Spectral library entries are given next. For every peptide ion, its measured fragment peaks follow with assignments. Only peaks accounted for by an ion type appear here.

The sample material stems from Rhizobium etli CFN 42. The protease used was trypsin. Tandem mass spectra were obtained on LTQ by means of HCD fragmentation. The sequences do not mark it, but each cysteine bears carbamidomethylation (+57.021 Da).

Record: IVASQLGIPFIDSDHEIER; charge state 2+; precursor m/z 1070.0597
110.072/3[imm. H] 175.120/6[y1] 185.166/6[a2] 198.088/18[internal SQ-H2O] 213.161/6[b2] 216.099/4[internal SQ]
284.198/6[b3] 329.182/3[internal SQL] 386.205/4[internal VASQ] 400.223/4[y3-NH3] 481.279/4[b5-H2O] 499.290/6[b5]
651.384/5[b7-H2O] 669.396/7[b7] 679.326/5[y11++] 683.351/18[y5] 885.410/12[y7] 1000.438/7[y8]
1113.515/4[y9] 1260.593/3[y10] 1339.631/4[y11-H2O] 1340.629/6[y11-NH3] 1357.644/100[y11] 1470.731/4[y12]
1527.750/15[y13] 1640.834/5[y14]
Reliability: 0.99

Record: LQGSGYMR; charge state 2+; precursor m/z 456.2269
136.076/3[imm. Y] 158.093/2[y1-NH3] 175.120/15[y1] 186.088/1[internal QG] 214.156/2[a2] 225.125/10[b2-NH3]
242.151/12[b2] 289.134/4[y2-NH3] 299.173/1[b3] 306.161/6[y2] 307.143/2[y5++] 390.678/19[y7-H2O++]
469.225/4[y3] 526.246/7[y4] 613.279/7[y5] 653.273/3[y6-NH3] 670.301/100[y6] 780.349/1[y7-H2O]
781.333/21[y7-NH3] 798.358/14[y7]
Reliability: 0.99

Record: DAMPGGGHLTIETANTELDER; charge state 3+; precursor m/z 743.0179
159.077/24[a2] 175.120/37[y1] 187.072/39[b2] 304.163/47[y2] 318.112/10[b3] 406.185/18[internal PGGGH]
519.269/22[internal PGGGHL] 532.276/18[y4] 661.320/22[y5] 762.366/21[y6] 859.381/12[y7-NH3] 876.410/45[y7]
946.465/28[y18-H2O++] 947.453/42[y8] 955.470/100[y18++] 1048.494/30[y9] 1177.538/25[y10] 1290.622/11[y11]
1391.674/28[y12] 1504.749/14[y13]
Reliability: 0.99

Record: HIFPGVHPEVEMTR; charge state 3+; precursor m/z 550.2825
110.072/71[imm. H] 120.081/12[imm. F] 175.120/27[y1] 223.156/55[a2] 227.104/6[internal PE] 251.152/38[b2]
380.210/14[b3-H2O] 391.211/10[internal PGVH] 394.716/11[b7++] 398.221/11[b3] 401.221/5[internal FPGV] 431.212/32[y7++]
499.742/16[y8++] 536.252/6[y4] 577.788/7[y10++] 623.370/7[a6] 626.314/46[y11++] 635.321/15[y5]
651.365/36[b6] 690.844/7[y12-H2O++] 699.849/60[y12++] 756.390/10[y13++] 764.365/14[y6] 788.424/11[b7]
861.418/100[y7] 998.476/14[y8]
Reliability: 0.99

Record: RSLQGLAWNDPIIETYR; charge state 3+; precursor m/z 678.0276
136.076/6[imm. Y] 159.093/41[imm. W] 175.120/25[y1] 183.150/13[internal PI-CO] 211.145/8[internal PI] 258.125/7[internal AW]
416.159/6[internal WND] 439.232/11[y3] 446.253/18[y7++] 456.757/5[b8++] 485.286/9[b4] 542.307/19[b5]
568.276/27[y4] 571.293/18[b10++] 627.396/10[a6] 655.392/30[b6] 681.360/51[y5] 698.435/15[a7]
726.429/76[b7] 794.447/18[y6] 874.479/8[y7-NH3] 884.518/6[a8] 891.499/100[y7] 912.508/17[b8]
1006.525/29[y8] 1026.554/11[b9] 1103.542/6[y9-NH3] 1120.570/27[y9] 1124.559/6[b10-NH3] 1141.580/45[b10]
1306.651/6[y10]
Reliability: 0.99